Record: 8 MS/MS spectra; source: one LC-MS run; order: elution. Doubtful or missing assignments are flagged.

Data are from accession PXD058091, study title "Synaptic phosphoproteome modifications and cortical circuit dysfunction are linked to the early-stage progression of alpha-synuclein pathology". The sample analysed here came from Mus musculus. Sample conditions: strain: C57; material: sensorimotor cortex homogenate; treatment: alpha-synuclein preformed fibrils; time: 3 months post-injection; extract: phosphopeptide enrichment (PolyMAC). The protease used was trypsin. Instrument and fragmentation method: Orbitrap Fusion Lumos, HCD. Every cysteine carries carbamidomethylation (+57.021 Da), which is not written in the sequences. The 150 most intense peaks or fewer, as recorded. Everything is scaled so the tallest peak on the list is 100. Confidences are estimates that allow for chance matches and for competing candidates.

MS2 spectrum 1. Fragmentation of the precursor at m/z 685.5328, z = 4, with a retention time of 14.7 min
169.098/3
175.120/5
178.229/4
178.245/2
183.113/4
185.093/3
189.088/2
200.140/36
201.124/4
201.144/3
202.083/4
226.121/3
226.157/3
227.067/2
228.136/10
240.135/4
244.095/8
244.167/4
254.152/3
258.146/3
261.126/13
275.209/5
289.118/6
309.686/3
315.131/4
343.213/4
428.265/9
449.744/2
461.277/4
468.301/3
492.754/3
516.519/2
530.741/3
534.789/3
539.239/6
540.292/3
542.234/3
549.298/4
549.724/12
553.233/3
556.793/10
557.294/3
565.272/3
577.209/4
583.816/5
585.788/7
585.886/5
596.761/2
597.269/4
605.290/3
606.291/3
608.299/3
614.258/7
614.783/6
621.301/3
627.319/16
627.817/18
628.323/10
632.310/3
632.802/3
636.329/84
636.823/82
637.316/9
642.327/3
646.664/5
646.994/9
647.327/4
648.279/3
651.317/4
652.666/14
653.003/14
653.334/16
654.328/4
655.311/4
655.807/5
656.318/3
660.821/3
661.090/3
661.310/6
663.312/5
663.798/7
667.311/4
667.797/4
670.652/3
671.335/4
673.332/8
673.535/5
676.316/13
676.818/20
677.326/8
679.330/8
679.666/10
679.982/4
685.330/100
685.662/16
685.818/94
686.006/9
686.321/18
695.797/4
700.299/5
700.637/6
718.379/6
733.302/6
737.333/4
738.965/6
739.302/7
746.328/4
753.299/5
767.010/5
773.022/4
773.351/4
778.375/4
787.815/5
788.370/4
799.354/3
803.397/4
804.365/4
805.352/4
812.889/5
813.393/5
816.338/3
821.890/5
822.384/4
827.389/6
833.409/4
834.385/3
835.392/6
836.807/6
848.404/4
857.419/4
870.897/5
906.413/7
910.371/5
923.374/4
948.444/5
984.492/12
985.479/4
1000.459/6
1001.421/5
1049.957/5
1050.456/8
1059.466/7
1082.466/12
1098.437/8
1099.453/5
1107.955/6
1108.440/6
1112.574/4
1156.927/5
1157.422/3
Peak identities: 275.209 (y(2)), 461.277 (y(4)), 718.379 (y(6)), 240.135 (y(6)^3), 833.409 (y(7)), 948.444 (y(8)), 539.239 (y(9)^2), 596.761 (y(10)^2), 1156.927 (y(20)^2), 228.136 (b(2)), 1059.466 (y(9)-18), 695.797 (y(12)-98^2), 753.299 (y(13)-98^2), 836.807 (y(14)-98^2), 1107.955 (y(20)-98^2), 254.152 (b(5)-17^2), 200.140 (a(2)), 201.144 (a(2) iso1), 1157.422 (y(20)^2 iso1)
Interpretation: NLAKPGVTSTS[Phospho]DS[Phospho]EDEDDQEGEKK
Estimated probability: 0.45
Next best: NLAKPGVTS[Phospho]TSDS[Phospho]EDEDDQEGEKK, probability 0.15; NLAKPGVT[Phospho]STSDS[Phospho]EDEDDQEGEKK, probability 0.10; NLAKPGVTST[Phospho]SDS[Phospho]EDEDDQEGEKK, probability 0.05
Too few site-determining ions to place the modification firmly.

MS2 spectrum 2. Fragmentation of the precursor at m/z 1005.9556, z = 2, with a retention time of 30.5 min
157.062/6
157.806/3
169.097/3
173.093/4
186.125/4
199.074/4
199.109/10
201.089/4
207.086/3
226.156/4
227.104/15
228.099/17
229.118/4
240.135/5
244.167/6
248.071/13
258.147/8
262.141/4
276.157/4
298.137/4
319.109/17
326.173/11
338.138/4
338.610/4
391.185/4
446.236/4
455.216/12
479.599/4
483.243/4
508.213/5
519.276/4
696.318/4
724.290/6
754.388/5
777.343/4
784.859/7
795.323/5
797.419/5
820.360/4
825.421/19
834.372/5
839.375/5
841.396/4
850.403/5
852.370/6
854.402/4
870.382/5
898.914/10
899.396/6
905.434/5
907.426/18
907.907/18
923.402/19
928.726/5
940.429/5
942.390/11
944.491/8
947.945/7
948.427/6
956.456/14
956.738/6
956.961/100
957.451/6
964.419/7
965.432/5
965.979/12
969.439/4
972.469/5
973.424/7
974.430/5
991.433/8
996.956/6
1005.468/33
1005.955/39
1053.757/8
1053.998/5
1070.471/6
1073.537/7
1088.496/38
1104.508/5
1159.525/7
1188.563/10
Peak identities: 262.141 (y(2)), 508.213 (y(4)), 724.290 (y(6)), 795.323 (y(7)), 991.433 (y(9)), 1088.496 (y(10)), 1159.525 (y(11)), 820.360 (y(15)^2), 852.370 (b(7)), 923.402 (b(8)), 973.424 (y(9)-18), 1070.471 (y(10)-18), 483.243 (b(4)-18), 754.388 (b(7)-98), 825.421 (b(8)-98), 956.961 (p-98^2), 996.956 (p-18^2), 1005.955 (p^2), 240.135 (AAP internal), 258.147 (VAS internal), 974.430 (y(9)-18 iso1)
Interpretation: RQSES[Phospho]IAAPPVASEDMDK
Estimated probability: 0.50
Next best: RQS[Phospho]ESIAAPPVASEDMDK, probability 0.40
Too few site-determining ions to place the modification firmly.

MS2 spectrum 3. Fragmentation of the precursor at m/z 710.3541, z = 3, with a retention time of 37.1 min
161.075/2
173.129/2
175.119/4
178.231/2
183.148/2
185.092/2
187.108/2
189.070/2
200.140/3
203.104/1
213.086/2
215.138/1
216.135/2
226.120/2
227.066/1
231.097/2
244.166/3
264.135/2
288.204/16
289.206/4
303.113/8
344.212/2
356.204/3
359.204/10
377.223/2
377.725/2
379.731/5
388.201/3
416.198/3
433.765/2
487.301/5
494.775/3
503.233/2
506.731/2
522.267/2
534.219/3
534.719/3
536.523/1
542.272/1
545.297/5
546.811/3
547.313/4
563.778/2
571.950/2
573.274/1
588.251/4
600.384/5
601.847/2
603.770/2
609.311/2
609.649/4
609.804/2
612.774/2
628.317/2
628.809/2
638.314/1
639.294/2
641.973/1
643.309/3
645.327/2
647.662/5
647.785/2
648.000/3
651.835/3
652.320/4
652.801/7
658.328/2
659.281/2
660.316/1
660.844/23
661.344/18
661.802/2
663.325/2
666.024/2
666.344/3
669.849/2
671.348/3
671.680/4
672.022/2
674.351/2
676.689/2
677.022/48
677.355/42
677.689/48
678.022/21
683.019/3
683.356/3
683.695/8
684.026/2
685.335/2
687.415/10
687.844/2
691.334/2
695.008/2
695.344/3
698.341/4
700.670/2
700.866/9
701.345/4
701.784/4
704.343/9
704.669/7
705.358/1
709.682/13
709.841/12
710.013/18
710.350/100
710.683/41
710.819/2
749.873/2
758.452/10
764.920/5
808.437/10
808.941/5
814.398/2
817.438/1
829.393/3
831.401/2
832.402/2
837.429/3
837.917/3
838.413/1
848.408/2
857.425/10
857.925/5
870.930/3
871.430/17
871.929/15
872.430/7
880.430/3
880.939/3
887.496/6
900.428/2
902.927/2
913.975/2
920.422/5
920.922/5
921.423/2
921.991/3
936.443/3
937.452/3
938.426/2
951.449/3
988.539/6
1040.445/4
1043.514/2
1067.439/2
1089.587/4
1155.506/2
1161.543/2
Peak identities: 175.119 (y(1)), 359.204 (y(3)), 487.301 (y(4)), 600.384 (y(5)), 687.415 (y(6)), 344.212 (y(6)^2), 758.452 (y(7)), 379.731 (y(7)^2), 887.496 (y(8)), 988.539 (y(9)), 494.775 (y(9)^2), 1089.587 (y(10)), 545.297 (y(10)^2), 601.847 (y(11)^2), 749.873 (y(13)^2), 857.425 (y(15)^2), 913.975 (y(16)^2), 609.649 (y(16)^3), 647.662 (y(17)^3), 189.070 (b(2)), 303.113 (b(3)), 416.198 (b(4)), 503.233 (b(5)), 1040.445 (b(9)), 700.866 (y(13)-98^2), 764.920 (y(14)-98^2), 808.437 (y(15)-98^2), 848.408 (y(15)-18^2), 921.991 (y(17)-98^2), 829.393 (b(8)-98), 1043.514 (b(10)-98), 522.267 (b(10)-98^2), 612.774 (b(11)-18^2), 161.075 (a(2)), 388.201 (a(4)), 704.343 (p-18^3), 710.350 (p^3), 648.000 (y(17)^3 iso1), 710.683 (p^3 iso1), 808.941 (y(15)-98^2 iso1), 857.925 (y(15)^2 iso1)
Interpretation: GMNISKS[Phospho]EITTEASLKPSR
Estimated probability: 0.99
Next best: none close
Chemical formula: C85H150N25O34PS; Explained intensity: 38%

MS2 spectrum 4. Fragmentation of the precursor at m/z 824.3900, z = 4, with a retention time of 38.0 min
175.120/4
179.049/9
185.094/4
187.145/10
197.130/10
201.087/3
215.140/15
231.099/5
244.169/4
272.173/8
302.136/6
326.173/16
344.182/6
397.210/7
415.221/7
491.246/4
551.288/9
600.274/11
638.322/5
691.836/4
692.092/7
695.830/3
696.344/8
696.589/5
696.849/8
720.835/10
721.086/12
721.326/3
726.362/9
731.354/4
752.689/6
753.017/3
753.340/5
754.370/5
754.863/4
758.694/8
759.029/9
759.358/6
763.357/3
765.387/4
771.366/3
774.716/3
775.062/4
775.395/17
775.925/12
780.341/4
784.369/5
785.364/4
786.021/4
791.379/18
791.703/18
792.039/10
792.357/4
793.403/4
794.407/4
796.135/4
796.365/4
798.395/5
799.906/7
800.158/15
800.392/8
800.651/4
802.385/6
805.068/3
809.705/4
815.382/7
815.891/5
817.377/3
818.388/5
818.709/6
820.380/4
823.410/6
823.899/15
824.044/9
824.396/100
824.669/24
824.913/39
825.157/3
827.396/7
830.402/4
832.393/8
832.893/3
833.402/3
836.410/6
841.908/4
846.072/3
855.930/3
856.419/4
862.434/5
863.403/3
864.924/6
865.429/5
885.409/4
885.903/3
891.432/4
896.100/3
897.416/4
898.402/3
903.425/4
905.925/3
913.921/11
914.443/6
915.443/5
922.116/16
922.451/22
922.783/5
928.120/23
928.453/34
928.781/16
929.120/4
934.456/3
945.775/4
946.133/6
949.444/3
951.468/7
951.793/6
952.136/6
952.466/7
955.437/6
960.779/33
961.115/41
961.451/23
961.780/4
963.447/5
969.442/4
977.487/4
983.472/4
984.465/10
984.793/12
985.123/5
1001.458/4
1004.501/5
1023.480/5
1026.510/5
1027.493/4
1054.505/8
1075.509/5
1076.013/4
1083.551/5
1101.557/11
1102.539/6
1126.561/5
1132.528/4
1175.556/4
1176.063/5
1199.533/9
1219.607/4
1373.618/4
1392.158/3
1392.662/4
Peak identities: 491.246 (y(4)), 1199.533 (y(11)), 600.274 (y(11)^2), 1373.618 (y(13)), 780.341 (y(15)^2), 885.409 (y(17)^2), 913.921 (y(18)^2), 963.447 (y(19)^2), 1075.509 (y(21)^2), 1175.556 (y(23)^2), 846.072 (y(25)^3), 1392.158 (y(27)^2), 960.779 (y(28)^3), 984.465 (y(29)^3), 1027.493 (y(30)^3), 215.140 (b(2)), 344.182 (b(3)), 415.221 (b(4)), 1132.528 (b(23)^2), 775.395 (y(7)-98), 862.434 (y(8)-98), 1004.501 (y(10)-98), 1101.557 (y(11)-98), 551.288 (y(11)-98^2), 638.322 (y(13)-98^2), 695.830 (y(14)-98^2), 731.354 (y(15)-98^2), 836.410 (y(17)-98^2), 864.924 (y(18)-98^2), 914.443 (y(19)-98^2), 1023.480 (y(20)-17^2), 1026.510 (y(21)-98^2), 1126.561 (y(23)-98^2), 1219.607 (y(25)-98^2), 197.130 (b(2)-18), 326.173 (b(3)-18), 397.210 (b(4)-18), 754.370 (b(15)-18^2), 187.145 (a(2)), 799.906 (p-98^4), 824.396 (p^4), 185.094 (PS internal), 201.087 (EA internal), 231.099 (TE internal), 302.136 (TEA internal), 800.158 (p-98^4 iso1), 865.429 (y(18)-98^2 iso1), 885.903 (y(17)^2 iso1), 961.115 (y(28)^3 iso1), 961.451 (y(28)^3 iso2), 961.780 (y(28)^3 iso3), 984.793 (y(29)^3 iso1), 985.123 (y(29)^3 iso2), 1076.013 (y(21)^2 iso1), 1176.063 (y(23)^2 iso1), 1392.662 (y(27)^2 iso1)
Interpretation: LTEAPSCSVSISHVGPIADSSPAASSS[Phospho]KSQEK
Estimated probability: 0.55
Next best: LTEAPSCSVSISHVGPIADSSPAASS[Phospho]SKSQEK, probability 0.30; LTEAPSCSVSISHVGPIADSSPAAS[Phospho]SSKSQEK, probability 0.10
Too few site-determining ions to place the modification firmly.

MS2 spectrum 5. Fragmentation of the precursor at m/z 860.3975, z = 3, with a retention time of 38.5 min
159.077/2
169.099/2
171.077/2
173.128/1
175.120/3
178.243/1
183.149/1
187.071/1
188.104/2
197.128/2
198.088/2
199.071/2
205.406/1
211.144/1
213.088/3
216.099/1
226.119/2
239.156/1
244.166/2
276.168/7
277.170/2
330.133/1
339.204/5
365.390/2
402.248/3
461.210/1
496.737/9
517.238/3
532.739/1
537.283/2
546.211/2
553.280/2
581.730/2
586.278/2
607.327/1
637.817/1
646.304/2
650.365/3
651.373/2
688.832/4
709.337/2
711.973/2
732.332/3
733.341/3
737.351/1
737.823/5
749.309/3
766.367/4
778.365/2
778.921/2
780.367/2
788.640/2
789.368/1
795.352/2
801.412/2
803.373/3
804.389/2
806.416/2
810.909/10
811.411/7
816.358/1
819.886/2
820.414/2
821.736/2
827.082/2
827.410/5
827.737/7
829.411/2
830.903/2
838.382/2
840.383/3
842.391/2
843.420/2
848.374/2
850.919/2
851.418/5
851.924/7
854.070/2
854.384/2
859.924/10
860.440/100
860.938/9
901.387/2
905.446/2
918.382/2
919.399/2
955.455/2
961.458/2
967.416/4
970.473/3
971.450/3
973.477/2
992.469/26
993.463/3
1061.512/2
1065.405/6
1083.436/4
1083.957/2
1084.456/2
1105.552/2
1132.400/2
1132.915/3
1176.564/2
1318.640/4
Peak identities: 244.166 (y(2)), 709.337 (y(6)), 766.367 (y(7)), 992.469 (y(9)), 496.737 (y(9)^2), 1105.552 (y(10)), 553.280 (y(10)^2), 1176.564 (y(11)), 1065.405 (b(9)), 581.730 (b(10)^2), 737.823 (b(13)^2), 838.382 (b(8)-98), 967.416 (b(9)-98), 532.739 (b(10)-98^2), 688.832 (b(13)-98^2), 199.071 (a(2)), 854.384 (p-18^3), 226.119 (GPA internal), 339.204 (PLQ internal)
Interpretation: [Gln->pyro-Glu]-QDS[Phospho]QGQKTEPLQALPEGPAHCPK
Estimated probability: 0.60
Next best: [Gln->pyro-Glu]-QDSQGQKT[Phospho]EPLQALPEGPAHCPK, probability 0.25
Too few site-determining ions to place the modification firmly.

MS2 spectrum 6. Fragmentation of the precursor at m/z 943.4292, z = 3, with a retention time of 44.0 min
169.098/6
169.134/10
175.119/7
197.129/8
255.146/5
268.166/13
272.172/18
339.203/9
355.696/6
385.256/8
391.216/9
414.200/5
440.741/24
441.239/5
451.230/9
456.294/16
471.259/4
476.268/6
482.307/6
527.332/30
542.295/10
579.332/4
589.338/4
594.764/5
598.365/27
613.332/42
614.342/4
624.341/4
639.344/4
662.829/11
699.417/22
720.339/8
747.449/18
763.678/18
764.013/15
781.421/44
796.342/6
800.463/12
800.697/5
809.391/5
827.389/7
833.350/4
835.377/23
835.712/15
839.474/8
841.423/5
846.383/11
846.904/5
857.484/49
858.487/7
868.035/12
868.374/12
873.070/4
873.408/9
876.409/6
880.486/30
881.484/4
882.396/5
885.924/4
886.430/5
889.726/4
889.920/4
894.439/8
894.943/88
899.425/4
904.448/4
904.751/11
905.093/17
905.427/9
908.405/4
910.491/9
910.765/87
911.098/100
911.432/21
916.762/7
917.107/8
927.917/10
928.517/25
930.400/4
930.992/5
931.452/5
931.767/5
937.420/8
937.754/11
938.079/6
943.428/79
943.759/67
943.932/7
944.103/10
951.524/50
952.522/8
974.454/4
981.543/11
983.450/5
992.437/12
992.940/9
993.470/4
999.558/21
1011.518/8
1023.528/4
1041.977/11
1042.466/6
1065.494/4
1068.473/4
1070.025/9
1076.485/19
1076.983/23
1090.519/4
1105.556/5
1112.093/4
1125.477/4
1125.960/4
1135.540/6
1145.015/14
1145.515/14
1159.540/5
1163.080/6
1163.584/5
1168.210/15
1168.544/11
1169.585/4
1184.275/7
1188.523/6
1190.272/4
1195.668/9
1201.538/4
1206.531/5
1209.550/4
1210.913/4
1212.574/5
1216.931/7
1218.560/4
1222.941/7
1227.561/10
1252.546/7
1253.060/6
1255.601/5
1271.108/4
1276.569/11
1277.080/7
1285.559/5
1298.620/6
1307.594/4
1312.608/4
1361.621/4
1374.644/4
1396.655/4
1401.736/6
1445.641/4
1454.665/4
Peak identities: 175.119 (y(1)), 440.741 (y(7)^2), 662.829 (y(11)^2), 720.339 (y(12)^2), 846.383 (y(14)^2), 927.917 (y(15)^2), 992.437 (y(16)^2), 1041.977 (y(17)^2), 1125.477 (y(18)^2), 868.035 (y(21)^3), 579.332 (b(5)), 1065.494 (y(9)-17), 1076.485 (y(18)-98^2), 1145.015 (y(19)-98^2), 1252.546 (y(21)-98^2), 827.389 (b(7)-18), 414.200 (b(7)-18^2), 910.765 (p-98^3), 937.420 (p-18^3), 943.428 (p^3), 441.239 (y(7)^2 iso1), 868.374 (y(21)^3 iso1), 911.098 (p-98^3 iso1), 911.432 (p-98^3 iso2), 937.754 (p-18^3 iso1), 943.759 (p^3 iso1), 992.940 (y(16)^2 iso1), 1076.983 (y(18)-98^2 iso1), 1145.515 (y(19)-98^2 iso1)
Interpretation: LLSQHS[Phospho]VEYHDDELSDLRGESYR
Estimated probability: 0.98
Next best: none close
Chemical formula: C117H179N34O46P; Explained intensity: 34%

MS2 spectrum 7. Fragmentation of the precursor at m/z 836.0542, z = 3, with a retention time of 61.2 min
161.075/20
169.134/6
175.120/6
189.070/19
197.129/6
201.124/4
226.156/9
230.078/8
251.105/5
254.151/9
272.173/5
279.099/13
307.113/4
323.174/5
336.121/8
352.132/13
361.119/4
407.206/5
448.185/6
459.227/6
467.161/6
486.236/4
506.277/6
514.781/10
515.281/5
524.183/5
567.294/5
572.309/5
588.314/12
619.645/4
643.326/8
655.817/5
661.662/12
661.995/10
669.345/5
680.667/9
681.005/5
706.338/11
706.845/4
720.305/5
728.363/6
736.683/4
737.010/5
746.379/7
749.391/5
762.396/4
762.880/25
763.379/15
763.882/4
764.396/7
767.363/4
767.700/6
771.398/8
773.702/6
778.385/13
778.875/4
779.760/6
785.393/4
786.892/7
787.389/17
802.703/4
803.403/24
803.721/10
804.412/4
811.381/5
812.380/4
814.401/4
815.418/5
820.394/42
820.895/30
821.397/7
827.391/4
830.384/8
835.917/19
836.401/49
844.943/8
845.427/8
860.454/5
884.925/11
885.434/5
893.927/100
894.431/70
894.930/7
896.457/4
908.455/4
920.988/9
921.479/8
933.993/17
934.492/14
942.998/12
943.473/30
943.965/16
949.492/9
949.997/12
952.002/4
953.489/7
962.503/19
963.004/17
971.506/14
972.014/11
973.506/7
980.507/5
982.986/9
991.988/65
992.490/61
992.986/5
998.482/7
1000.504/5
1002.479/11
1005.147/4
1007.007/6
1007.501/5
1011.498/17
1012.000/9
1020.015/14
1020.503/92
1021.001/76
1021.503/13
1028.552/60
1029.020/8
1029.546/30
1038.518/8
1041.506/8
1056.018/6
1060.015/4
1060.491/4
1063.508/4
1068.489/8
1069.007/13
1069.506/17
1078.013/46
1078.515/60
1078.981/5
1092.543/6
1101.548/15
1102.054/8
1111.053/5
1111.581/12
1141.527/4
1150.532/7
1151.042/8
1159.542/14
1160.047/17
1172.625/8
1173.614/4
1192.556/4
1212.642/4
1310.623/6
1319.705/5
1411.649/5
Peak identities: 175.120 (y(1)), 588.314 (y(6)), 746.379 (y(8)), 803.403 (y(9)), 1028.552 (y(11)), 514.781 (y(11)^2), 1310.623 (y(13)), 655.817 (y(13)^2), 1411.649 (y(14)), 706.338 (y(14)^2), 762.880 (y(15)^2), 820.394 (y(16)^2), 893.927 (y(17)^2), 943.473 (y(18)^2), 991.988 (y(19)^2), 1020.503 (y(20)^2), 1078.013 (y(21)^2), 1159.542 (y(22)^2), 189.070 (b(2)), 352.132 (b(3)), 467.161 (b(4)), 524.183 (b(5)), 720.305 (b(7)), 728.363 (y(8)-18), 785.393 (y(9)-18), 1111.581 (y(12)-98), 1192.556 (y(12)-17), 1212.642 (y(13)-98), 771.398 (y(16)-98^2), 811.381 (y(16)-18^2), 844.943 (y(17)-98^2), 884.925 (y(17)-18^2), 942.998 (y(19)-98^2), 982.986 (y(19)-18^2), 971.506 (y(20)-98^2), 1011.498 (y(20)-18^2), 1029.020 (y(21)-98^2), 1069.007 (y(21)-18^2), 1150.532 (y(22)-18^2), 161.075 (a(2)), 830.384 (p-17^3), 169.134 (PV-28 internal), 197.129 (PV internal), 226.156 (PK internal), 251.105 (YD-28 internal), 254.151 (GPV internal), 279.099 (YD internal), 336.121 (YDG internal), 459.227 (PVFD internal), 572.309 (PVFDL internal), 515.281 (y(11)^2 iso1), 706.845 (y(14)^2 iso1), 763.379 (y(15)^2 iso1), 763.882 (y(15)^2 iso2), 804.412 (y(9) iso1), 820.895 (y(16)^2 iso1), 821.397 (y(16)^2 iso2), 885.434 (y(17)-18^2 iso1), 894.431 (y(17)^2 iso1), 894.930 (y(17)^2 iso2), 972.014 (y(20)-98^2 iso1), 992.490 (y(19)^2 iso1), 992.986 (y(19)^2 iso2), 1012.000 (y(20)-18^2 iso1), 1021.001 (y(20)^2 iso1), 1021.503 (y(20)^2 iso2), 1069.506 (y(21)-18^2 iso1), 1078.515 (y(21)^2 iso1), 1151.042 (y(22)-18^2 iso1), 1160.047 (y(22)^2 iso1)
Interpretation: GMYDGPVFDLTTT[Phospho]PKGGTPAGSTR
Estimated probability: 0.90
Next best: GMYDGPVFDLTT[Phospho]TPKGGTPAGSTR, probability 0.10
Too few site-determining ions to place the modification firmly.
Chemical formula: C105H165N28O39PS; Explained intensity: 66%

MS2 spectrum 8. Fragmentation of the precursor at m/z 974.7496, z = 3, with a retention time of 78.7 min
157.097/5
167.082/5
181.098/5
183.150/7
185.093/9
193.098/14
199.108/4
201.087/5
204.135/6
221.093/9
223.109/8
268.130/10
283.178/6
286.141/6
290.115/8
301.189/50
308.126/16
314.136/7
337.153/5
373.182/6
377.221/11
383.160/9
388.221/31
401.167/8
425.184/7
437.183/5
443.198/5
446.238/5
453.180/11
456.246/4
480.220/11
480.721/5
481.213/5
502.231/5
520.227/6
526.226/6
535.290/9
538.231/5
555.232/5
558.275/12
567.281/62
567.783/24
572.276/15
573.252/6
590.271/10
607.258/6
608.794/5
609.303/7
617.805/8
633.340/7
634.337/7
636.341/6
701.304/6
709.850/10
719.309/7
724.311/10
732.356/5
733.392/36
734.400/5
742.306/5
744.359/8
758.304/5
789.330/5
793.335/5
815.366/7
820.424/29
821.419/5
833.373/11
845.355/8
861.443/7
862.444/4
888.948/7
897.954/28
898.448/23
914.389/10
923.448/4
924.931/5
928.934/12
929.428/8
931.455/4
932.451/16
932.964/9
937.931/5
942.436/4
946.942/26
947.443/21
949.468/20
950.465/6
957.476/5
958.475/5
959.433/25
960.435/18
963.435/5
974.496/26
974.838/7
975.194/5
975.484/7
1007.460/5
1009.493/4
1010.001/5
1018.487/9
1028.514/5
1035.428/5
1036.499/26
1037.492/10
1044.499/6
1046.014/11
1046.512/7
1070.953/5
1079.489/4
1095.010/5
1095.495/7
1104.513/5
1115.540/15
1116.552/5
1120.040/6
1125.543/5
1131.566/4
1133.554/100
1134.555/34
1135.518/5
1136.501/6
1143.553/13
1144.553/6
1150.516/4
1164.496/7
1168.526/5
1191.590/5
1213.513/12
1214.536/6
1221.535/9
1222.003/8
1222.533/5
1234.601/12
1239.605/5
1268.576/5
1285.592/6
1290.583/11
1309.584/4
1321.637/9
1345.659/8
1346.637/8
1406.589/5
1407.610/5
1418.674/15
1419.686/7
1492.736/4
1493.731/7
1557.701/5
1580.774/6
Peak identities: 204.135 (y(2)), 301.189 (y(3)), 388.221 (y(4)), 535.290 (y(5)), 636.341 (y(6)), 733.392 (y(7)), 820.424 (y(8)), 949.468 (y(9)), 1036.499 (y(10)), 1133.554 (y(11)), 567.281 (y(11)^2), 1234.601 (y(12)), 617.805 (y(12)^2), 1321.637 (y(13)), 709.850 (y(14)^2), 946.942 (y(18)^2), 221.093 (b(2)), 308.126 (b(3)), 719.309 (b(6)), 283.178 (y(3)-18), 931.455 (y(9)-18), 1018.487 (y(10)-18), 1115.540 (y(11)-18), 558.275 (y(11)-18^2), 608.794 (y(12)-18^2), 744.359 (y(15)-98^2), 897.954 (y(18)-98^2), 937.931 (y(18)-18^2), 290.115 (b(3)-18), 453.180 (b(4)-18), 845.355 (b(8)-18), 193.098 (a(2)), 157.097 (PS-28 internal), 167.082 (PS-18 internal), 181.098 (TP-18 internal), 185.093 (PS internal), 199.108 (TP internal), 268.130 (PST-18 internal), 286.141 (PST internal), 314.136 (PSE internal), 401.167 (PSES internal), 567.783 (y(11)^2 iso1), 734.400 (y(7) iso1), 898.448 (y(18)-98^2 iso1), 947.443 (y(18)^2 iso1), 950.465 (y(9) iso1), 1116.552 (y(11)-18 iso1), 1134.555 (y(11) iso1)
Interpretation: GYSYFTGSS[Phospho]PPLS[Phospho]PSTPSESPTFSPGK
Estimated probability: 0.80
Next best: GYSYFTGS[Phospho]SPPLS[Phospho]PSTPSESPTFSPGK, probability 0.20
Too few site-determining ions to place the modification firmly.